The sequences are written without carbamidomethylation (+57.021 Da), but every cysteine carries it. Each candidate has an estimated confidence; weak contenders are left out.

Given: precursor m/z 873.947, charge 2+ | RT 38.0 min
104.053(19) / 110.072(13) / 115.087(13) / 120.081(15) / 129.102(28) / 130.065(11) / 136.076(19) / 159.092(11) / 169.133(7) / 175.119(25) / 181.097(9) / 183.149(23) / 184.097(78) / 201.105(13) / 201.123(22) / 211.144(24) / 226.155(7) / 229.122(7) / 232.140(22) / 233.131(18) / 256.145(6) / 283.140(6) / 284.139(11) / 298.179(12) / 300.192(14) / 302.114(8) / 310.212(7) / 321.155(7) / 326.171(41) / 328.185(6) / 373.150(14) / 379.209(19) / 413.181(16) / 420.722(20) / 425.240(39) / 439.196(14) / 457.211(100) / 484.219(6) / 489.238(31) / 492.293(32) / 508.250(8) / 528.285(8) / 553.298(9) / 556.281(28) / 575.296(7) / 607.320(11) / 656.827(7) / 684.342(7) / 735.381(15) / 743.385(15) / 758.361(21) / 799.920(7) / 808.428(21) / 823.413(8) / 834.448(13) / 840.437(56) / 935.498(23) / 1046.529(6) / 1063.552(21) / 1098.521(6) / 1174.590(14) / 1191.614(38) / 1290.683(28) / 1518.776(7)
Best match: MPK(succ)VQQTVQDLFGR
ID confidence: confident, 99%
Modifications: succinylation on K3
Elemental formula: C76H123N21O24S
Matched intensity: 54%
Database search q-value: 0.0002
From protein: Stress-70 protein, mitochondrial (Hspa9, P38647)
Protein's organism: Mus musculus
Observed mass: 1745.879 Da
Order taken from the database: P2-K3
Peaks accounted for: 104.053: immonium M | 120.081: immonium F | 175.119: y1 | 201.105: a2 | 201.123: int(TV) | 232.140: y2 | 298.179: int(PK(succ)-CO) | 300.192: int(K(succ)V-CO) | 326.171: int(PK(succ)) | 328.185: int(K(succ)V) | 379.209: y3 | 425.240: int(PK(succ)V) | 439.196: b3-H2O | 457.211: b3 | 492.293: y4 | 528.285: a4 | 553.298: int(PK(succ)VQ) | 556.281: b4 | 607.320: y5 | 684.342: b5 | 735.381: y6 | 799.920: y13-NH3²⁺ | 808.428: y13²⁺ | 834.448: y7 | 935.498: y8 | 1046.529: y9-NH3 | 1063.552: y9 | 1174.590: y10-NH3 | 1191.614: y10 | 1290.683: y11

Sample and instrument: The sample was taken from Mus musculus. The study asks how lysine succinylation of brain proteins changes after intracerebral hemorrhage in mice. Hemorrhage was induced by collagenase injection into the left striatum, with saline-injected sham controls. Brain tissue was taken 3 days later for label-free quantitative succinylproteomics, with three biological replicates per group. Proteins were digested with trypsin. Data were collected with HCD fragmentation on Q Exactive HF.